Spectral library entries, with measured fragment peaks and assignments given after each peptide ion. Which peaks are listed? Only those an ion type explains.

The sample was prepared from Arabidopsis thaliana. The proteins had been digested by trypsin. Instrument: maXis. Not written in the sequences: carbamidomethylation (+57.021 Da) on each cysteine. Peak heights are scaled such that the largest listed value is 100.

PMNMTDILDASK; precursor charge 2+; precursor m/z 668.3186
229.102	24	b2
305.184	42	y3
343.142	100	b3
420.207	84	y4
533.293	39	y5
646.374	30	y6
690.263	17	b6
761.411	42	y7
803.338	15	b7
862.451	76	y8
993.490	49	y9
1090.508	15	y10-17
1107.534	60	y10
1220.554	16	y11-18
1238.574	42	y11
Chance of being right: 0.99

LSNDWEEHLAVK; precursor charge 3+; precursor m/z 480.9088
317.218	37	y3
430.299	50	y4
506.266	15	y8^2+
567.359	53	y5
696.403	68	y6
825.448	100	y7
1011.524	28	y8
Chance of being right: 0.99

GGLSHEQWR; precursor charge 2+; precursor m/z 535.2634
207.087	4	int(SH-18)
225.099	12	int(SH)
228.133	8	b3
249.097	4	int(HE-18)
267.109	8	int(HE)
297.153	5	b4-18
315.167	5	b4
344.172	19	y2-17
354.139	13	int(SHE)
361.198	18	y2
377.156	9	int(HEQ-18)
378.182	34	y5^2+
395.167	7	int(HEQ)
421.698	13	y6^2+
424.230	16	a5
434.216	8	b5-18
452.224	5	b5
472.228	10	y3-17
482.201	11	int(SHEQ)
489.257	60	y3
563.257	4	b6-18
581.243	6	int(HEQW)
581.269	5	b6
600.292	17	y4-18
601.278	7	y4-17
618.299	100	y4
709.328	4	b7
738.336	6	y5-17
755.358	63	y5
824.383	5	y6-18
825.362	7	y6-17
842.391	75	y6
Chance of being right: 0.99